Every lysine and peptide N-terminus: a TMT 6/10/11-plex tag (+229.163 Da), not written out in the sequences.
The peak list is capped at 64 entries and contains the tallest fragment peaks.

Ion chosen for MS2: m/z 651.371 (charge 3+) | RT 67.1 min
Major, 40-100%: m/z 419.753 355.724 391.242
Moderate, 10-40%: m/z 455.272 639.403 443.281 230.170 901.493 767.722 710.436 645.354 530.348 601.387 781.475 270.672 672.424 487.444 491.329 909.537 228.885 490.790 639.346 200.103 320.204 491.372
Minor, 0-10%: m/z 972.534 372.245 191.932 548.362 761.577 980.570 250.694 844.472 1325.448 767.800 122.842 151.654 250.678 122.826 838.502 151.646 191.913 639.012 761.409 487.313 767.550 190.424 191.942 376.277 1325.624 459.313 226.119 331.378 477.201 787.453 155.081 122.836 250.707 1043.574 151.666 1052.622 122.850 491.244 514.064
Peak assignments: 639.403: b5, 443.281: b3, 230.170: cleaved tag, 901.493: y8, 710.436: b6, 530.348: y3, 601.387: y4, 781.475: b7, 672.424: y5, 909.537: b9, 200.103: int. AAG, 972.534: y9, 372.245: b2, 980.570: b10, 844.472: y7, 838.502: b8, 376.277: y1, 459.313: y2, 226.119: int. AAT[Dehydrated], 787.453: y6, 1043.574: y10
Peptide call: AAAPVAAGAAAGGDAAAT[Dehydrated]K (highly likely, 90%)
PTMs: dehydration on T18; Molecular formula: C79[13C]8H144N22[15N]2O26; Bonds covered: 16 of 18; Protein match: Large ribosomal subunit protein bL12 (rplL, A0A171J6U3); Species: Lacticaseibacillus rhamnosus; Neutral mass: 1951.091 Da; Order not fixed by the main ion series: A1-A2, P4-V5

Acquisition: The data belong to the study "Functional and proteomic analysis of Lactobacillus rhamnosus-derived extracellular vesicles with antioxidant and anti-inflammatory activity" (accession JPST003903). The material is from Lacticaseibacillus rhamnosus. Recorded for this sample: strain: BS-Pro-8 (KCTC 15876BP); material: bacterial vesicles (extracellular vesicles and cell-derived vesicles, pooled); method: TMT 6-plex, nano-LC C18, Orbitrap Exploris 480; tmt channels: extracellular vesicles and cell-derived vesicles. Enzyme used for proteolysis: trypsin. Note that fragmentation was by HCD.